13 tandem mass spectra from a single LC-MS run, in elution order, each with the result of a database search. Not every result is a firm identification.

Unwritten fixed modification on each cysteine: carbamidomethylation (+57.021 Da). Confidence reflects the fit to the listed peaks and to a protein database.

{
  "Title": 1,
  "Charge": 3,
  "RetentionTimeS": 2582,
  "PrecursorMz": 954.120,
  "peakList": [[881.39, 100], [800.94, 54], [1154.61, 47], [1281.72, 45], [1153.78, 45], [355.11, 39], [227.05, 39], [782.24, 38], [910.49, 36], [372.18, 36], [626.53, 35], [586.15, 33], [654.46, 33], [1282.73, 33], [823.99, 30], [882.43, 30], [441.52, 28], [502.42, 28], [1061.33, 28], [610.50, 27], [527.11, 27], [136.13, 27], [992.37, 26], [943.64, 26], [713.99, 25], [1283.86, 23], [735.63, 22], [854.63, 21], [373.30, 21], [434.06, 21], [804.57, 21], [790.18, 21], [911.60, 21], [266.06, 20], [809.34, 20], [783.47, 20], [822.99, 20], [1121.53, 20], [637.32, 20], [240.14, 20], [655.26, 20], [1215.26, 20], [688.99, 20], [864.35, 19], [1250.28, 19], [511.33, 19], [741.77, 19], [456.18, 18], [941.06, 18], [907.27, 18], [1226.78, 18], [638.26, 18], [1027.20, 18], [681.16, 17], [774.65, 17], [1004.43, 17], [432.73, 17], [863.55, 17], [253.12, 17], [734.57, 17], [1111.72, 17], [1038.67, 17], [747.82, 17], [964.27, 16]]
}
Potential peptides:
#1 LRQQQQQQDQPEQSEQPEQHQDK, 0.90
Interpreted peaks: b_2-NH3 at 253.12, y_4 at 527.11, y_5-H2O or b_5-NH3 at 637.32, b_5 at 654.46, y_12^2 at 741.77, b_6 at 782.24, y_14^2 at 854.63, y_7-NH3 or y_21^3 at 864.35, y_7 at 881.39, y_7 isotope at 882.43, b_7 at 910.49, b_7 isotope at 911.60, y_8-NH3 at 992.37, b_8 at 1038.67, y_9-NH3 at 1121.53, b_9 at 1153.78, b_10 at 1281.72, b_10 isotope at 1282.73

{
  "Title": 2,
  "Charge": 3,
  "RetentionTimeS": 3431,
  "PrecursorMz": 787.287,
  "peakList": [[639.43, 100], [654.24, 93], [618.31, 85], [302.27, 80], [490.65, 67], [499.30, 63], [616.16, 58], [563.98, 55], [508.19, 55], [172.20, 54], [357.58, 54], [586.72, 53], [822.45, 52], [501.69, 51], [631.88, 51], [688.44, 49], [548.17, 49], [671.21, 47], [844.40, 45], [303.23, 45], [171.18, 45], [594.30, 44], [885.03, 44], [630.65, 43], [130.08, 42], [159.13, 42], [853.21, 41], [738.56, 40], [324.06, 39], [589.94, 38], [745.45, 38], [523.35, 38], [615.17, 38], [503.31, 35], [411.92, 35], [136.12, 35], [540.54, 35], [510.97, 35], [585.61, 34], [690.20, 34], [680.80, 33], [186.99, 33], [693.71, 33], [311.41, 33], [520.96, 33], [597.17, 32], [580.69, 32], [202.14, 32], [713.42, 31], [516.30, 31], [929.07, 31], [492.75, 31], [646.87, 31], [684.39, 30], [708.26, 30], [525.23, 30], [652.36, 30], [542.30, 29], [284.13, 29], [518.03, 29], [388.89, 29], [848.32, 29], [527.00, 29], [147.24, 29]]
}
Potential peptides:
#1 DADASVNSGDDGDNDS[Phospho]EANM[Oxidation]HK, 0.70
#2 DADASVNS[Phospho]GDDGDNDSEANM[Oxidation]HK, 0.15
#3 DADAS[Phospho]VNSGDDGDNDSEANM[Oxidation]HK, 0.05
Interpreted peaks, assuming the first: y_1 at 147.24, a_2 at 159.13, b_2 at 186.99, y_2 at 284.13, b_6-NH3 at 542.30, y_5 at 616.16, y_6 at 745.45, y_15^2 at 844.40

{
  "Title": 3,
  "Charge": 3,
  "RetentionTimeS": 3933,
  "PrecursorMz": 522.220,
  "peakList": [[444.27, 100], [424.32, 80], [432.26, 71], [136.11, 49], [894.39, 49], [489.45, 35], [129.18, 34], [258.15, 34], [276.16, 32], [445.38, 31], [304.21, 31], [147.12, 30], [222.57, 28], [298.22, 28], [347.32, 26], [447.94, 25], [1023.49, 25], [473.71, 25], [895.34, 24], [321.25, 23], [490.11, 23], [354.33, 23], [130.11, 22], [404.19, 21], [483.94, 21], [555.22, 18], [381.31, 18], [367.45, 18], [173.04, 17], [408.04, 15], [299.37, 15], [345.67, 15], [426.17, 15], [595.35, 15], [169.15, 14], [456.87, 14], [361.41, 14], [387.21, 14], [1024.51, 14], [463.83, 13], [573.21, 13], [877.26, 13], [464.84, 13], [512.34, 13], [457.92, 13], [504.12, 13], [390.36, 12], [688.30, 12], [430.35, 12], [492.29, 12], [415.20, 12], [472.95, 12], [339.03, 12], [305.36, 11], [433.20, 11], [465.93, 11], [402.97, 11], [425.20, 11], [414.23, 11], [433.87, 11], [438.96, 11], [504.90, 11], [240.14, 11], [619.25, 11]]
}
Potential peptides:
#1 RFQYS[Phospho]DDEPAEK, 0.99
Interpreted peaks: a_1 or y_1-H2O at 129.18, imm. Y at 136.11, y_1 at 147.12, y_2-H2O at 258.15, y_2 at 276.16, b_4^2 at 298.22, b_2 at 304.21, y_3 at 347.32, b_6-H3PO4^2 at 390.36, a_3 at 404.19, b_3-H2O at 414.23, b_3-NH3 at 415.20, b_6-H2O^2 at 430.35, b_3 at 432.26, b_3 isotope at 433.20, y_4 at 444.27, y_4 isotope at 445.38, b_7-H3PO4^2 at 447.94, p-H3PO4^3 at 489.45, b_8-H3PO4^2 at 512.34, y_5 at 573.21, b_4 at 595.35, y_6 at 688.30, b_6 at 877.26, b_7-H3PO4 at 894.39, b_7-H3PO4 isotope at 895.34

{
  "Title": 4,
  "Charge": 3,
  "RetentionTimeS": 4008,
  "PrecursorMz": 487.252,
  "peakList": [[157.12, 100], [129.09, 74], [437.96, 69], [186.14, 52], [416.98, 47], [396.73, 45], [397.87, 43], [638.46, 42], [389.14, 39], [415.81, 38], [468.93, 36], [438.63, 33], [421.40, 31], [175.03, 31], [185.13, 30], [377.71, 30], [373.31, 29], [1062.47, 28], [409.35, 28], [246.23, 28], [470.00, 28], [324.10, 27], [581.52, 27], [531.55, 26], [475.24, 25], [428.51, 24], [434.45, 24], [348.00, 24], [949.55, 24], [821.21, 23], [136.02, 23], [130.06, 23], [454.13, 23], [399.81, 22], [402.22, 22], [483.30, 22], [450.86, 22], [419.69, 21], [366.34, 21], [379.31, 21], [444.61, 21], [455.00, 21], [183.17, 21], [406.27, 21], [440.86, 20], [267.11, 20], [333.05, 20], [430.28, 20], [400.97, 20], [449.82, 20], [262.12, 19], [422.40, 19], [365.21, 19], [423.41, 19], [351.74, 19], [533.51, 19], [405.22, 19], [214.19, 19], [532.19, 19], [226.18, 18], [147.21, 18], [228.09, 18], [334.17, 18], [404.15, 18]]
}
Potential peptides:
#1 ALNVLKEDDEADK, 0.99
Interpreted peaks: y_1-H2O at 129.09, y_1 at 147.21, a_2 at 157.12, b_2 at 185.13, y_2 at 262.12, y_3 at 333.05, y_8^2 at 475.24, y_9^2 at 532.19, y_10^2 at 581.52, y_11^2 at 638.46, y_7 at 821.21, y_8 at 949.55, y_9 at 1062.47

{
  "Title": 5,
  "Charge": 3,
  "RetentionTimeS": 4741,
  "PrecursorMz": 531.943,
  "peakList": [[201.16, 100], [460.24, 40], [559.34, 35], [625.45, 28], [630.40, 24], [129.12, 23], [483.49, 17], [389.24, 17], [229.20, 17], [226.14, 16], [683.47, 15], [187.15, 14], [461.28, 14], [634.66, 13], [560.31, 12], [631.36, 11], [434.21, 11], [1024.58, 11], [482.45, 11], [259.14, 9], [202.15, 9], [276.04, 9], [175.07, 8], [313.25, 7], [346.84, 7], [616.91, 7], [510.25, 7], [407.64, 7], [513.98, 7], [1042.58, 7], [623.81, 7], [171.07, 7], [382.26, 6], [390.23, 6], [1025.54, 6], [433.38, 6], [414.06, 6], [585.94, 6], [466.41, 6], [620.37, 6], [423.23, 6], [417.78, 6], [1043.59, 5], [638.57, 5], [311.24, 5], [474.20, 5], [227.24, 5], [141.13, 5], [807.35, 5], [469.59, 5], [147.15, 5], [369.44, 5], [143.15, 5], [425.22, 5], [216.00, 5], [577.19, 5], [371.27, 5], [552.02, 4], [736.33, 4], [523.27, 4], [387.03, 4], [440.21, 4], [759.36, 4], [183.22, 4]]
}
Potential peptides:
#1 DLPKS[Phospho]SQQAVAITR, 0.50
#2 DLPKSS[Phospho]QQAVAITR, 0.50
Interpreted peaks, assuming the first: y_1 at 175.07, a_2 at 201.16, b_2 at 229.20, y_2-NH3 at 259.14, y_2 at 276.04, b_5^2 at 311.24, y_3 at 389.24, b_8-H3PO4^2 at 434.21, y_4 at 460.24, y_4 isotope at 461.28, b_8^2 at 482.45, b_5-H3PO4 at 523.27, y_5 at 559.34, y_5 isotope at 560.31, y_11-H3PO4^2 at 585.94, y_6 at 630.40, y_6 isotope at 631.36, y_11^2 or y_12-H3PO4^2 at 634.66, y_12^2 at 683.47, y_10-H3PO4 at 1042.58, y_10-H3PO4 isotope at 1043.59

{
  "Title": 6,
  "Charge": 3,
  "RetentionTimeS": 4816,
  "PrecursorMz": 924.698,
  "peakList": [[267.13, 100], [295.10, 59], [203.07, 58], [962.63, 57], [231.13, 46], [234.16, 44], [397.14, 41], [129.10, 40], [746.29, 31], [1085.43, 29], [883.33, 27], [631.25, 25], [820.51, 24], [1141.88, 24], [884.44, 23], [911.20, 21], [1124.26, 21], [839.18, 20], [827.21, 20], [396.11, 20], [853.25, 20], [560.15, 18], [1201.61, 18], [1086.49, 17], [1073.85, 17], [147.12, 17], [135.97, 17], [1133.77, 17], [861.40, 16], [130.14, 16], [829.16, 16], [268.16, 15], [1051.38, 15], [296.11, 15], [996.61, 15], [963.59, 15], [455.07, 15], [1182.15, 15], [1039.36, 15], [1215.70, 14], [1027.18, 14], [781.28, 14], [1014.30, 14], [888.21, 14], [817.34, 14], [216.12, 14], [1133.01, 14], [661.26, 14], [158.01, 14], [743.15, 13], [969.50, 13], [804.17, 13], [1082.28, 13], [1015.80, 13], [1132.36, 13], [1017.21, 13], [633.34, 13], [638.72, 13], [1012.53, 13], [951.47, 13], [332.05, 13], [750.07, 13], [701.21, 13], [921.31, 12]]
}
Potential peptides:
#1 M[Oxidation]FTSTS[Phospho]PRNSS[Phospho]SLDSDHDAYYSK, 0.10
#2 M[Oxidation]FTSTS[Phospho]PRNS[Phospho]SSLDSDHDAYYSK, 0.10
#3 M[Oxidation]FTS[Phospho]TS[Phospho]PRNSSSLDSDHDAYYSK, 0.10
#4 M[Oxidation]FTSTS[Phospho]PRNSSS[Phospho]LDSDHDAYYSK, 0.05
Interpreted peaks, assuming the first: y_1-H2O at 129.10, imm. Y at 135.97, y_1 at 147.12, y_2-H2O at 216.12, y_2 at 234.16, a_2 at 267.13, b_2 at 295.10, b_3 at 396.11, y_3 at 397.14, y_4 at 560.15, y_5 at 631.25, y_12^2 at 701.21, y_6 at 746.29, y_7 at 883.33, y_17-H3PO4^2 or y_16^2 at 962.63, b_17^2 at 1014.30, y_9 at 1085.43, y_9 isotope at 1086.49

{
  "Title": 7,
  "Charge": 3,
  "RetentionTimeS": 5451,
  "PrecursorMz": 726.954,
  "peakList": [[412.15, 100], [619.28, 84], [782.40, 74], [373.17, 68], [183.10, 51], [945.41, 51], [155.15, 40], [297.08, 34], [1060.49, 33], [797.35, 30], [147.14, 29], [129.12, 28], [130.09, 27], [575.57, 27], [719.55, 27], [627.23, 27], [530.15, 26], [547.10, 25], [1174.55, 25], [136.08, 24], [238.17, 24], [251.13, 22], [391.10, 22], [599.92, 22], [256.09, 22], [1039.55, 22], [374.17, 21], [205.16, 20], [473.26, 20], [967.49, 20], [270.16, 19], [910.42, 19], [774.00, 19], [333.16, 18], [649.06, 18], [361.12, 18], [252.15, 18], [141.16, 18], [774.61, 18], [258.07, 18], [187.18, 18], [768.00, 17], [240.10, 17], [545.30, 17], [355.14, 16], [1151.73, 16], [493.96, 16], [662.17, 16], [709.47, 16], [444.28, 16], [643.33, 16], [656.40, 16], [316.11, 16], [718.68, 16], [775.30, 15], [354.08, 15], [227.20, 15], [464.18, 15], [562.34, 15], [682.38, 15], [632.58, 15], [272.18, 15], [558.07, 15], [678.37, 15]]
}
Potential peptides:
#1 GES[Phospho]YQS[Phospho]AEQEIDHTAPEK, 0.90
Interpreted peaks: y_1-H2O at 129.12, imm. Y at 136.08, y_1 at 147.14, b_2 or y_3^2 at 187.18, b_3-H3PO4 at 256.09, y_2-H2O at 258.07, b_3 at 354.08, y_3-H2O at 355.14, y_3 at 373.17, y_3 isotope at 374.17, y_4 at 444.28, y_5 at 545.30, b_5-H3PO4 at 547.10, b_5-H2O at 627.23, y_11^2 at 649.06, y_6 at 682.38, y_13^2 at 768.00, y_7 at 797.35, y_8 at 910.42, y_9 at 1039.55

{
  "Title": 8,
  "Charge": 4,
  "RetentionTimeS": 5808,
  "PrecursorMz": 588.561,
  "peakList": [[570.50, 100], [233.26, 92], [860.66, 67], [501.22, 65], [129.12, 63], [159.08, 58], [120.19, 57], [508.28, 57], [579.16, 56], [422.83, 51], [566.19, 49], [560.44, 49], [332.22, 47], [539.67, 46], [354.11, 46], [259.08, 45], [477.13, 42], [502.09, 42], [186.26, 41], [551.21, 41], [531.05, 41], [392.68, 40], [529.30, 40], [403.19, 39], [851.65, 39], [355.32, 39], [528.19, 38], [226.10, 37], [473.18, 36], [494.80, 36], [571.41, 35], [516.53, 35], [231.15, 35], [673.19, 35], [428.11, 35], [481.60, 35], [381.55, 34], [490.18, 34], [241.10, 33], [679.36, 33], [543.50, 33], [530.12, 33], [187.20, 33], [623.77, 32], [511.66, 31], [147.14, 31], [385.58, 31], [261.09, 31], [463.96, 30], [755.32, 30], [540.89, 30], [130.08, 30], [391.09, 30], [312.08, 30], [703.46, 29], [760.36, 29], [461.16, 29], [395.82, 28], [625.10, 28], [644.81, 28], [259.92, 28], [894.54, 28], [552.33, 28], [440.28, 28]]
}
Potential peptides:
#1 EEIFIANEGVHTGQFIYAGKK, 0.90
Interpreted peaks: imm. F at 120.19, y_1 at 147.14, a_2 at 231.15, b_2 at 259.08, y_3 at 332.22, y_4 at 403.19, y_5 at 566.19, y_11^2 at 625.10, y_6 at 679.36, y_13^2 or b_6 at 703.46, y_16^2 at 860.66

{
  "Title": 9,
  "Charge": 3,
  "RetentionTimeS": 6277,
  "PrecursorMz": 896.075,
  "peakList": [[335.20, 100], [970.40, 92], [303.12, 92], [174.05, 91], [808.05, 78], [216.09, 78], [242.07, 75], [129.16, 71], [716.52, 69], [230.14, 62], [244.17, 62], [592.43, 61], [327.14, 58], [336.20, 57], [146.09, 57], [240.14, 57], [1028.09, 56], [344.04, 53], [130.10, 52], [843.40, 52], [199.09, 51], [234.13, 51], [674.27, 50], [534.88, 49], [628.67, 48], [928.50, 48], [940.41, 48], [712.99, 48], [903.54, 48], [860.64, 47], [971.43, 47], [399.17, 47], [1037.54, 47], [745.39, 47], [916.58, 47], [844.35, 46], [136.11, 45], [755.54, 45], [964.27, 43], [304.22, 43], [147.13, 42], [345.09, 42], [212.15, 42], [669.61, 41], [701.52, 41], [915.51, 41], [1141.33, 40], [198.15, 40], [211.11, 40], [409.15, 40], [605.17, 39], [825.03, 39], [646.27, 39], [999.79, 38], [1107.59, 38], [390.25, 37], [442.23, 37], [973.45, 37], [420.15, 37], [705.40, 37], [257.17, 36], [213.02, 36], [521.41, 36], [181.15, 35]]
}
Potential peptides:
#1 [Acetyl]-MESQQLSQNS[Phospho]PNLHGSAYASVTSK, 0.85
#2 [Acetyl]-MESQQLS[Phospho]QNSPNLHGSAYASVTSK, 0.10
Interpreted peaks, assuming the first: imm. Y at 136.11, a_1 at 146.09, y_1 at 147.13, b_1 at 174.05, y_2 at 234.13, b_2 at 303.12, y_3 at 335.20, y_5 at 521.41, y_6 at 592.43, b_5 at 646.27, y_14^2 at 716.52, y_7 at 755.54, y_10 at 970.40, y_10 isotope at 971.43, y_11 at 1107.59

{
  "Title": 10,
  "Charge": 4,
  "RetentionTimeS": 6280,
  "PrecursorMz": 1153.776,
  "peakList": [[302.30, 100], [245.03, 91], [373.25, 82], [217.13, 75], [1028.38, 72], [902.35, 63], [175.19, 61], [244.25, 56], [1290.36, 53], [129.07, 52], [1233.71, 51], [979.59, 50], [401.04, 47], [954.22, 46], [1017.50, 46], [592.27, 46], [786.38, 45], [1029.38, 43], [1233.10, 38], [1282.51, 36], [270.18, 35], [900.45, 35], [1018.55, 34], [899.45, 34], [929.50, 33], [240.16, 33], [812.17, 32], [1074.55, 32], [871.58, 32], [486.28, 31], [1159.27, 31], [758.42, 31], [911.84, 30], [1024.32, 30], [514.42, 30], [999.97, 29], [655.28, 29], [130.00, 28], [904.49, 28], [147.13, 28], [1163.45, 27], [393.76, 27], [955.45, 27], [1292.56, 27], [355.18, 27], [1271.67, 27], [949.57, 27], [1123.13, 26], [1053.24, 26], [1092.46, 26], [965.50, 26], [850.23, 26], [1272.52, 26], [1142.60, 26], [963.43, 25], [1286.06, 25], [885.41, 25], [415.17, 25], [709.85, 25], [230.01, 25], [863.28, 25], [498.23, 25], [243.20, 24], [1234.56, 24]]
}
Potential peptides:
#1 LREQQMLENEEDEDQFLWDQQQLQQQQHDNNQGQADR, 0.90
Interpreted peaks: y_1 at 175.19, b_2 at 270.18, b_6^2 at 393.76, b_5 at 655.28, b_12^2 or a_6 at 758.42, b_6 at 786.38, y_8-NH3 at 885.41, b_7 at 899.45, y_8 at 902.35, y_9 at 1017.50, y_9 isotope at 1018.55, b_8 at 1028.38, b_8 isotope at 1029.38, b_17^2 at 1074.55, b_9 at 1142.60, y_20^2 at 1233.10, b_10 at 1271.67, b_10 isotope at 1272.52, y_11 at 1282.51

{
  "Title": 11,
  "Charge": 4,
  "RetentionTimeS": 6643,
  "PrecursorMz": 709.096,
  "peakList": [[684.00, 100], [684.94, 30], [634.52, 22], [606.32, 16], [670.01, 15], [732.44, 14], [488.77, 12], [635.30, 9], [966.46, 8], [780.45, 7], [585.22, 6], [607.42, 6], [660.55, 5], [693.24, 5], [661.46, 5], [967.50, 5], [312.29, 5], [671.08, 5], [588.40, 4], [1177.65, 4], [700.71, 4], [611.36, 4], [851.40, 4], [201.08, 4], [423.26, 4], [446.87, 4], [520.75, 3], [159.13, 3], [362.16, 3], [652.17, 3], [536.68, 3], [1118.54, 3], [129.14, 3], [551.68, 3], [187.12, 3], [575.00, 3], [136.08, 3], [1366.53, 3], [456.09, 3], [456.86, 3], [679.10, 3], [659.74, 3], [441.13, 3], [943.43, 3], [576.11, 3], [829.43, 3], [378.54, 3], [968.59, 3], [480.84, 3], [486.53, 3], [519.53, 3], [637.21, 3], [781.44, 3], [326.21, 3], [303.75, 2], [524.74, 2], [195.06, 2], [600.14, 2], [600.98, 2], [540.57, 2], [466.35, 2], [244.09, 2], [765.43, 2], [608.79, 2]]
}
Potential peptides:
#1 FNTYRRS[Phospho]FDVPPPPIDASSPFSQK, 0.50
#2 FNT[Phospho]YRRSFDVPPPPIDASSPFSQK, 0.30
#3 FNTY[Phospho]RRSFDVPPPPIDASSPFSQK, 0.20
Interpreted peaks, assuming the first: y_1-H2O at 129.14, imm. Y at 136.08, b_2-H2O at 244.09, y_3 at 362.16, b_9-H3PO4^2 at 585.22, y_5-H2O at 588.40, y_5 at 606.32, y_5 isotope at 607.42, b_9^2 at 634.52, y_8 at 851.40, b_16-H3PO4^2 at 943.43, y_9 at 966.46, y_9 isotope at 967.50, b_10 at 1366.53

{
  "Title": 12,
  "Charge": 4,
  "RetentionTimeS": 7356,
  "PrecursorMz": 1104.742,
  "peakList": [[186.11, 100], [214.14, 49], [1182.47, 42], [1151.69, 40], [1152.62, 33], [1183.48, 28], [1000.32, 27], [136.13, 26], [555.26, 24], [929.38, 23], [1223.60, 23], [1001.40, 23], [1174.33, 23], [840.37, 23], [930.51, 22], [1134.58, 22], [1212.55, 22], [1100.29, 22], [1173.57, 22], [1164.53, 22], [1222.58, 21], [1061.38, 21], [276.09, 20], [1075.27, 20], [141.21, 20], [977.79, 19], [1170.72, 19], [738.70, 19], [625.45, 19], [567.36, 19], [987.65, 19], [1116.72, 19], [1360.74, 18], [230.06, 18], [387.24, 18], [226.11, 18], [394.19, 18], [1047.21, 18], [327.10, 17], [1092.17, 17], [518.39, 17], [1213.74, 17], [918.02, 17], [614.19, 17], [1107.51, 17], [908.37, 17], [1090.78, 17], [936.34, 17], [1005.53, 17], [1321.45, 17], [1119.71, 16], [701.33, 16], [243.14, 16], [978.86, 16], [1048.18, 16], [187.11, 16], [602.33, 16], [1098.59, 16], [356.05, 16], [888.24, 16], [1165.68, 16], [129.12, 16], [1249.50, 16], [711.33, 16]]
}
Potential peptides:
#1 NVNDGNSLDFQYTNQFNEESEAS[Phospho]RLLTPQTSS[Phospho]NHALSK, 0.10
#2 NVNDGNSLDFQYTNQFNEESEASRLLT[Phospho]PQTSS[Phospho]NHALSK, 0.10
#3 NVNDGNSLDFQYTNQFNEESEAS[Phospho]RLLTPQTS[Phospho]SNHALSK, 0.05
#4 NVNDGNSLDFQYTNQFNEESEAS[Phospho]RLLTPQTSSNHALS[Phospho]K, 0.05
Interpreted peaks, assuming the first: y_1-H2O at 129.12, imm. Y at 136.13, a_2 at 186.11, b_2 at 214.14, y_5 at 555.26, b_6 at 614.19, y_11^2 at 625.45, b_7 at 701.33, b_9 at 929.38, p-H2O^4 at 1100.29, y_10-H2O at 1134.58, y_11-H3PO4 at 1151.69, y_21-H3PO4^2 at 1174.33, y_11 at 1249.50

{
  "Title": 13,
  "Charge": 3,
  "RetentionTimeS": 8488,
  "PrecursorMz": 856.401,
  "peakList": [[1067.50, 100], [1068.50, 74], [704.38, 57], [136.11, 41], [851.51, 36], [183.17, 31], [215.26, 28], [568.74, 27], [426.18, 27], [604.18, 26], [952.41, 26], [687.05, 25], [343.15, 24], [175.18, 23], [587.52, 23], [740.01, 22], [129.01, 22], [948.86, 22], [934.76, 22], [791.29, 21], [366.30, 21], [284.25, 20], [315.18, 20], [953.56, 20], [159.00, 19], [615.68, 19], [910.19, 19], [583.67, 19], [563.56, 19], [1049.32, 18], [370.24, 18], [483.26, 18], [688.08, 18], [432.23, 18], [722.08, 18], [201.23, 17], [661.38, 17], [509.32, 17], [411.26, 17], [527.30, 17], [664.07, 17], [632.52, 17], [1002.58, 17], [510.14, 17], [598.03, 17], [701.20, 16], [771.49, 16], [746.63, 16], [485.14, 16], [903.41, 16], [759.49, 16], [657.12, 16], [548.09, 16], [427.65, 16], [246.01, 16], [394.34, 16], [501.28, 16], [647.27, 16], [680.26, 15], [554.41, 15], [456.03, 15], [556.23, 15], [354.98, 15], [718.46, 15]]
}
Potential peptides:
#1 YSDLNT[Phospho]LLATGTGIDTFGNTGEAR, 0.30
#2 YSDLNTLLAT[Phospho]GTGIDTFGNTGEAR, 0.20
#3 YSDLNTLLATGT[Phospho]GIDTFGNTGEAR, 0.20
#4 YS[Phospho]DLNTLLATGTGIDTFGNTGEAR, 0.20
Interpreted peaks, assuming the first: imm. Y at 136.11, y_1 at 175.18, b_3 at 366.30, y_4 at 432.23, y_6 at 647.27, y_7 at 704.38, b_15-H3PO4^2 at 759.49, y_8 at 851.51, y_9 at 952.41, y_9 isotope at 953.56, y_10 at 1067.50

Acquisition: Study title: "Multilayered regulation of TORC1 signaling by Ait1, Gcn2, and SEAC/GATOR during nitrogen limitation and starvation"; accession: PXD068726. Sampled organism(s): Saccharomyces cerevisiae. The study examines how the TORC1 regulators Ait1, Gcn2 and SEAC/GATOR tune TORC1 signalling in budding yeast as cells shift from glutamine to proline medium and then to complete nitrogen starvation. Phosphoproteomics, with total protein measured from the enrichment flow-through, is compared across mutant strains and nitrogen conditions. For digestion, trypsin was used. Instrument | Orbitrap Fusion Lumos. Fragments were measured at unit resolution, so match them within 0.5 m/z.